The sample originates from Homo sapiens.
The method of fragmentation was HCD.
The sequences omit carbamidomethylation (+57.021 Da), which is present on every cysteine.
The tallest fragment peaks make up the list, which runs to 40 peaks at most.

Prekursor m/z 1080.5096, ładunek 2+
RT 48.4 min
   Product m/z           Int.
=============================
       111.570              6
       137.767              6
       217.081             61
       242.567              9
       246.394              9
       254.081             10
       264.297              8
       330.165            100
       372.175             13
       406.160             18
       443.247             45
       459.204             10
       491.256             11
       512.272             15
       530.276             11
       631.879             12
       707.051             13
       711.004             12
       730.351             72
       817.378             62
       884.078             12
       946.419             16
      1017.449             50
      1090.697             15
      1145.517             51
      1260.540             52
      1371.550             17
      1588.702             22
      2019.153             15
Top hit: SEILESLQDGAAESPYSHLGG [0.99]
Mass error: +1.3 ppm | Intensity explained: 70% | Species: Homo sapiens | Observed mass: 2159.005 Da
Peaks accounted for: b2+ at 217.081, b3+ at 330.165, b4+ at 443.247, y7+ at 730.351, y8+ at 817.378, y9+ at 946.419, y10+ at 1017.449, y12+ at 1145.517, y13+ at 1260.540, y16+ at 1588.702